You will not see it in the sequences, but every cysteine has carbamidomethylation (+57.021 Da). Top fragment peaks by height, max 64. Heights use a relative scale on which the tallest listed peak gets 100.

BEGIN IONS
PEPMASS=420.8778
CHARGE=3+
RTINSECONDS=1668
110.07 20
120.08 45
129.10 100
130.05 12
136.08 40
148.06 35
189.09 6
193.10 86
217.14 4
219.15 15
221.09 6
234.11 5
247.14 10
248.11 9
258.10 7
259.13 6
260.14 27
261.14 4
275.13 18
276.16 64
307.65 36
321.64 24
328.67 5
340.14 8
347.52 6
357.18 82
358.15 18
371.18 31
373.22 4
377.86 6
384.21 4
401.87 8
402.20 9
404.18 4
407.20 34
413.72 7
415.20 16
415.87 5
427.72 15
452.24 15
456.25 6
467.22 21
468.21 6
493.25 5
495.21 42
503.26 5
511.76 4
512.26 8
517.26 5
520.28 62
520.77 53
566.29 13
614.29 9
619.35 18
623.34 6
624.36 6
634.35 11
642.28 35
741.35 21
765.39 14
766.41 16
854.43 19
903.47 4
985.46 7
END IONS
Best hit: GYHHFVLMKE (0.99)
Molecular formula: C59H85N15O14S
Precursor mass error: -0.4 ppm
Explained intensity: 69%
Annotation: 110.07 imm(H) | 120.08 imm(F) | 130.05 y(1)-H2O | 136.08 imm(Y) | 148.06 y(1) | 193.10 a(2) | 221.09 b(2) | 248.11 b(4) 2+ | 259.13 y(2)-NH3 | 260.14 internal-MK | 275.13 internal-HH | 276.16 y(2) | 321.64 b(5) 2+ | 340.14 b(3)-H2O | 347.52 y(8) 3+ | 371.18 b(6) 2+ | 373.22 internal-LMK | 384.21 internal-HFV | 401.87 y(9) 3+ | 402.20 y(9) 3+ 13C | 407.20 y(3) | 415.20 precursor-NH3 3+ | 427.72 b(7) 2+ | 452.24 y(7) 2+ | 467.22 a(4) | 495.21 b(4) | 503.26 y(4)-NH3 | 511.76 y(8)-H2O 2+ | 512.26 y(8)-NH3 2+ | 520.28 y(4) | 520.77 y(8) 2+ | 614.29 a(5) | 619.35 y(5) | 642.28 b(5) | 741.35 b(6) | 766.41 y(6) | 854.43 b(7) | 903.47 y(7) | 985.46 b(8)

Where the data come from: Sample details: run type: standard. MS/MS fragmentation: HCD. Sample: chemically synthesised peptides.